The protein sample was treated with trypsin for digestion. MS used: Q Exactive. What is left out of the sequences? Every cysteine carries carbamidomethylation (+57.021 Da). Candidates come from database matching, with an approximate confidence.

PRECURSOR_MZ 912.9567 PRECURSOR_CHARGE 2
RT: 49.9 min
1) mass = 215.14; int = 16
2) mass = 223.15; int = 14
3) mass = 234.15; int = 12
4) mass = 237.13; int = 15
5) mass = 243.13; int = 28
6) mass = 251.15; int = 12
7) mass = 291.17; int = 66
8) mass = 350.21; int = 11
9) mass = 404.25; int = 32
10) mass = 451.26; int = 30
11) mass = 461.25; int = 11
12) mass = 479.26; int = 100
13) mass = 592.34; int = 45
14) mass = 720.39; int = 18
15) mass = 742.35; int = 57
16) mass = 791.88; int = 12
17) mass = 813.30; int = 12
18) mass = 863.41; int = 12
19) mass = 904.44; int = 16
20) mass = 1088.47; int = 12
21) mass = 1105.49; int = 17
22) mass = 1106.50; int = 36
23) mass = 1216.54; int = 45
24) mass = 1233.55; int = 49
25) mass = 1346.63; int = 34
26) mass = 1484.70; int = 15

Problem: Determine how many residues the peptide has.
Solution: Length: 17 residues.

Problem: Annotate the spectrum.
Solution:
- 215.14: a2
- 223.15: internal-HI-28
- 234.15: y2
- 237.13: internal-VH
- 243.13: b2
- 251.15: internal-HI
- 291.17: y3
- 350.21: internal-IVH
- 404.25: y4
- 451.26: a4
- 461.25: b4-18
- 479.26: b4
- 592.34: b5
- 720.39: b6
- 742.35: y14^2
- 791.88: y15^2
- 863.41: y8
- 904.44: prec-17^2
- 1088.47: y11-17
- 1105.49: y11
- 1216.54: y12-17
- 1233.55: y12
- 1346.63: y13

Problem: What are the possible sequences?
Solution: EIVHIQGGQCGNQIGSK [0.99]

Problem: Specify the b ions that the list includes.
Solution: b2, b4, b5 and b6.

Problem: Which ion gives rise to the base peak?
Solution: m/z 479.26 = b4; the first 4 residues (EIVH), charge 1+.

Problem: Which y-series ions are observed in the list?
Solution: y2, y3, y4, y8, y11, y12, y13, y14 and y15.

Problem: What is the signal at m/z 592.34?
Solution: The peak at m/z 592.34 belongs to b5, i.e. the first 5 residues (EIVHI), charge 1+.